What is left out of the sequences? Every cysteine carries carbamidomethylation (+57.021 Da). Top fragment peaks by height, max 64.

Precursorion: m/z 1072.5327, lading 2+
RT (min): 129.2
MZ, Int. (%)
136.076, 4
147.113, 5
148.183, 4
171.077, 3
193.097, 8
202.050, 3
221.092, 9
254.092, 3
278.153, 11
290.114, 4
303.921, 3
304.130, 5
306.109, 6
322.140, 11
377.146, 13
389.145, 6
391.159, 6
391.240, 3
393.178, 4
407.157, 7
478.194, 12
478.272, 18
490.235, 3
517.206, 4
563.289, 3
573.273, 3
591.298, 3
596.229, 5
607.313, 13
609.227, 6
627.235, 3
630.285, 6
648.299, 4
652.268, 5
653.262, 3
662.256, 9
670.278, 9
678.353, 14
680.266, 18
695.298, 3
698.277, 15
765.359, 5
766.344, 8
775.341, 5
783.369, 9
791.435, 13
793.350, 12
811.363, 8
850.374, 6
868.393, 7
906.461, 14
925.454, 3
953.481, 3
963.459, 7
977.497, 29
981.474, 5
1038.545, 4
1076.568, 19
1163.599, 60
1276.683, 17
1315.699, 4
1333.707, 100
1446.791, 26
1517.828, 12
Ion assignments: 147.113 = y1 | 278.153 = y2 | 391.240 = y3 | 478.272 = y4 | 607.313 = y5 | 678.353 = y6 | 791.435 = y7 | 906.461 = y8 | 977.497 = y9 | 1076.568 = y10 | 1163.599 = y11 | 1276.683 = y12 | 1333.707 = y13 | 1446.791 = y14 | 1517.828 = y15 | 221.092 = b2 | 322.140 = b3 | 698.277 = b6 | 811.363 = b7 | 868.393 = b8 | 981.474 = b9 | 1315.699 = y13-H2O | 953.481 = y18-H2O^2 | 304.130 = b3-H2O | 391.159 = b4-H2O | 609.227 = b5-H2O | 680.266 = b6-H2O | 793.350 = b7-H2O | 850.374 = b8-H2O | 963.459 = b9-H2O | 193.097 = a2 | 783.369 = a7 | 290.114 = W[Dioxidation]A internal | 306.109 = SW[Dioxidation] internal | 377.146 = SW[Dioxidation]A internal | 389.145 = TSW[Dioxidation]-H2O internal | 407.157 = TSW[Dioxidation] internal | 478.194 = TSW[Dioxidation]A internal | 136.076 = immonium Y
Possible identities:
#1 GYTSW[Dioxidation]AIGLSVADLAESIMK (very likely)
Modified residues: dioxidation on W5 | Calculated monoisotopic mass: 2143.0507 Da | Intensity explained: 84% | Bonds covered: 17 of 19 | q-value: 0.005 | Protein match: L-lactate dehydrogenase A chain (Ldha, P06151) | Location: 246-265 | Measured neutral mass: 2143.051 Da | Residues the ladder does not order: G1-Y2, S4-W5

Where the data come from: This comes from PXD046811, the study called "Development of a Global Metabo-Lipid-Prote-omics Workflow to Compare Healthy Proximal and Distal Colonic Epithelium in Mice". Species: Mus musculus. The sample: genotype: wild type; health: healthy. The digesting enzyme was trypsin. Recorded with HCD fragmentation (instrument: Q Exactive HF-X).